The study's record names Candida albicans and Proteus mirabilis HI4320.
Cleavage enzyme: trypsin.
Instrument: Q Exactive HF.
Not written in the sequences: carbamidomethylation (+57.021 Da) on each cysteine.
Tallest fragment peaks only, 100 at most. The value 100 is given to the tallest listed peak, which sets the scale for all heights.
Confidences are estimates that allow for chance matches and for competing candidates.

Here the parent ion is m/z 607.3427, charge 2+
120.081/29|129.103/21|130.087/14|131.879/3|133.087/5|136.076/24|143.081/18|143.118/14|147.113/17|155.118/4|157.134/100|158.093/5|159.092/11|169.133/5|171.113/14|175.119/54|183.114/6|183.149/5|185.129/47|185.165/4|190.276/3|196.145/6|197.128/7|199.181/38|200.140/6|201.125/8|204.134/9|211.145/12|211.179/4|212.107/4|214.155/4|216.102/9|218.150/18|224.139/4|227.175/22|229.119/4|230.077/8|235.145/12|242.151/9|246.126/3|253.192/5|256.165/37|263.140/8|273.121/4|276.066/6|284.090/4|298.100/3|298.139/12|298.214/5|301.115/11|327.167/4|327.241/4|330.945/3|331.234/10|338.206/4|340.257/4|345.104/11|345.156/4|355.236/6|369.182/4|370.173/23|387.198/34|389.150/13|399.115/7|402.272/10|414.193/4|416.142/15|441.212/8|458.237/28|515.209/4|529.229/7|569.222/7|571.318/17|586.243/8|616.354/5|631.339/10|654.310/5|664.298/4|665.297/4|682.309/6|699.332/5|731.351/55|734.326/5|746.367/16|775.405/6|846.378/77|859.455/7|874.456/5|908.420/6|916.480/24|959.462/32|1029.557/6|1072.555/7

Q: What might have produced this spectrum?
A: AIIGLDNDAIAK (secure)

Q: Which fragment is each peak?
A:
mz,ion
129.103,y1-H2O
130.087,y1-NH3
147.113,y1
157.134,a2
185.129,b2
200.140,y2-H2O
201.125,y2-NH3
218.150,y2
256.165,int. AIA
298.214,b3
301.115,int. NDA
327.241,a4
331.234,y3
345.104,int. DND
355.236,b4
402.272,y4
416.142,int. DNDA
631.339,y6
746.367,y7
859.455,y8
916.480,y9
1029.557,y10

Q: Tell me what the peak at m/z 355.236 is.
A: m/z 355.236 is labelled b4, which refers to the first 4 residues (AIIG), charge 1+.

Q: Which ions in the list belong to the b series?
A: b2, b3 and b4.

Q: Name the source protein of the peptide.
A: Malonyl CoA-acyl carrier protein transacylase (fabD, B4ETC8, Proteus mirabilis), residues 134 to 145.

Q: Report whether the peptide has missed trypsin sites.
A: No, none.